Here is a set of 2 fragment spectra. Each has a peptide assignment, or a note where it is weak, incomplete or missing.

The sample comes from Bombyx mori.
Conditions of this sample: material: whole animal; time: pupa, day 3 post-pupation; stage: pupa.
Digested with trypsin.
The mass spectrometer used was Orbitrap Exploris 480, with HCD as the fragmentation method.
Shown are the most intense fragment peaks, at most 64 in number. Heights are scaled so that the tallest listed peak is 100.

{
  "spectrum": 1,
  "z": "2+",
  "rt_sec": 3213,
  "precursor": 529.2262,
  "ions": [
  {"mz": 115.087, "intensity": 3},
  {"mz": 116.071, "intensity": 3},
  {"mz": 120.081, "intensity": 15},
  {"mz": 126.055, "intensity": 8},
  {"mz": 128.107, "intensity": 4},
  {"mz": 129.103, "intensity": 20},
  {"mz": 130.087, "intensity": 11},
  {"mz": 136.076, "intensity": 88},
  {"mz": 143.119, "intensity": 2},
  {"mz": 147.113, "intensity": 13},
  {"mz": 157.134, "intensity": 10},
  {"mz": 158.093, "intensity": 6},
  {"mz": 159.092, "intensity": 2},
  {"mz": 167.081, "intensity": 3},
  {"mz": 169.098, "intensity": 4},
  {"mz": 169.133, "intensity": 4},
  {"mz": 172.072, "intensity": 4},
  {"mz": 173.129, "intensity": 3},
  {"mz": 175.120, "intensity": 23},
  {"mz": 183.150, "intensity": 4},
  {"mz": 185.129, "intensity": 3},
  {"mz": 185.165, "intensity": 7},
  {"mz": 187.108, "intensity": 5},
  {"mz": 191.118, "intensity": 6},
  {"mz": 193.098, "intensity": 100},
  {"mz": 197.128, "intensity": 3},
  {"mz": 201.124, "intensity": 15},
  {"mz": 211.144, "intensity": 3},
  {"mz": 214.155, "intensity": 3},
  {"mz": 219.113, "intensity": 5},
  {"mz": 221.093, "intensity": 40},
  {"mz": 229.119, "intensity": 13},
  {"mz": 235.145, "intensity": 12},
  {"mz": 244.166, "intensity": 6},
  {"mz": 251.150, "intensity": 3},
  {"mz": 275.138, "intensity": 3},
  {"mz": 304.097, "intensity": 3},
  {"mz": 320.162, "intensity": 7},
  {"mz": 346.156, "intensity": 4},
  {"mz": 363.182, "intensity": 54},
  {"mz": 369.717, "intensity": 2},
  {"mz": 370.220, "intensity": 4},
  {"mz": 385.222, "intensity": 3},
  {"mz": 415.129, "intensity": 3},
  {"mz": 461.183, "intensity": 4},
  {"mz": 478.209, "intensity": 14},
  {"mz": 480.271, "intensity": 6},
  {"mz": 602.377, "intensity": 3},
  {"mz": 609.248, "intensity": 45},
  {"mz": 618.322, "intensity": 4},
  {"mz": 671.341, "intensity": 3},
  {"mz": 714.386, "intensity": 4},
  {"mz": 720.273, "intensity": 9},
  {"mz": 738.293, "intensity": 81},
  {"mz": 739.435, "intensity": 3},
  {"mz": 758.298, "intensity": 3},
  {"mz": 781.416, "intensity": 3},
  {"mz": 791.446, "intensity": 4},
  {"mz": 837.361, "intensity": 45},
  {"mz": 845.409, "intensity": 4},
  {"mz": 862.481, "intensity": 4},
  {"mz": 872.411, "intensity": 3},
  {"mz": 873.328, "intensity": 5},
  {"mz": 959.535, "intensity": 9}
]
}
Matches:
  GYVEMN[Deamidated]GMR: confident
PTMs: deamidation on N6
Formula: C43H68N12O15S2
Matched intensity: 69%
Cleavages seen: 6 of 8
From protein: Uncharacterized protein (A0A8R2AQY1)
Position in protein: 342-350
Order taken from the database: G1-Y2, G7-M8
Fragment ions:
ion	m/z
Imm-Y	136.08
y1-NH3	158.09
y1	175.12
a2	193.10
internal-VE-CO	201.12
b2	221.09
internal-VE	229.12
internal-MN[Deamidated]G	304.10
b3	320.16
y3-NH3	346.16
y3	363.18
y4-NH3	461.18
y4	478.21
y5	609.25
y6	738.29
y7	837.36

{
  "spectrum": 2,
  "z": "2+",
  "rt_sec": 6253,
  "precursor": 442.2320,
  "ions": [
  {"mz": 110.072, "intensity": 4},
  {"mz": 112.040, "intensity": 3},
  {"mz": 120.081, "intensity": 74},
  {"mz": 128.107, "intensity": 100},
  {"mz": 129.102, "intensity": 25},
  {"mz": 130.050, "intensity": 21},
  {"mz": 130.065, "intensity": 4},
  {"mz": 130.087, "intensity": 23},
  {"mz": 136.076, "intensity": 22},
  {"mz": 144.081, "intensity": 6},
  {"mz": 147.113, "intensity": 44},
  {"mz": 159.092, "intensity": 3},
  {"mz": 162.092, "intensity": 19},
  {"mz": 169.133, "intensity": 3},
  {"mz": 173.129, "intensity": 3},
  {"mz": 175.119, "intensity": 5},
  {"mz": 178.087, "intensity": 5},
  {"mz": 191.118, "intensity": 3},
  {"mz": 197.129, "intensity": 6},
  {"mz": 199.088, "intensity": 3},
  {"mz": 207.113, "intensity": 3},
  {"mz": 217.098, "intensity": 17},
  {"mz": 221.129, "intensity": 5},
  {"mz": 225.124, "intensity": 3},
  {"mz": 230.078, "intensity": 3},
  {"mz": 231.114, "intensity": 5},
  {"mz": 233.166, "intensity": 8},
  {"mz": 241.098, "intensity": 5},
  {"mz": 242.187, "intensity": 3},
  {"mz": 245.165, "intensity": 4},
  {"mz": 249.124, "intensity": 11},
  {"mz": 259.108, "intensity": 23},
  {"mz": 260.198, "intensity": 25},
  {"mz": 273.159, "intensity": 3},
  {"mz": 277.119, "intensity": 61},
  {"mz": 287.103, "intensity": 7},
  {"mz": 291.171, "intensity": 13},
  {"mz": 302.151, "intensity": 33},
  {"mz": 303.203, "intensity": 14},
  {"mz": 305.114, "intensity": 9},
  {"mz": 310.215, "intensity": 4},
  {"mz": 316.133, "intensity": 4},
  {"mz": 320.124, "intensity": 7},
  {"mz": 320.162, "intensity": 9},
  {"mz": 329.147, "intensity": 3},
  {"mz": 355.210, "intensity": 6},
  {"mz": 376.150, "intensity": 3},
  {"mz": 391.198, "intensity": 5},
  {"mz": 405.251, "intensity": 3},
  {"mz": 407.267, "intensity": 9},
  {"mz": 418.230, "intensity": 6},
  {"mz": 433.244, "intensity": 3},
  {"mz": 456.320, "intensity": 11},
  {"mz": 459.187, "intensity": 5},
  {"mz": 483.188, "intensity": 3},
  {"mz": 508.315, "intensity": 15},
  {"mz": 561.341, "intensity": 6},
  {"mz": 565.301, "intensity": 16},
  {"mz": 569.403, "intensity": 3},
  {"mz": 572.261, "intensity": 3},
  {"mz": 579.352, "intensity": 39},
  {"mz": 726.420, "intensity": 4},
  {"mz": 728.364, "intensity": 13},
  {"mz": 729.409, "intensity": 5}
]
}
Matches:
  [Acetyl]-DFATFIK: leaning
Fragment ions:
ion	m/z
Imm-F	120.08
y1-H2O	129.10
a1	130.05
y1-NH3	130.09
y1	147.11
internal-TF-CO	221.13
internal-TF-H2O	231.11
y2-H2O	242.19
internal-TF	249.12
y2	260.20
a2	277.12
b2-H2O	287.10
internal-FAT-H2O	302.15
b2	305.11
internal-FAT	320.16
b3	376.15
y3	407.27
internal-ATFI	433.24
b4-H2O	459.19
y4	508.32
y5-H2O	561.34
y5	579.35
y6	726.42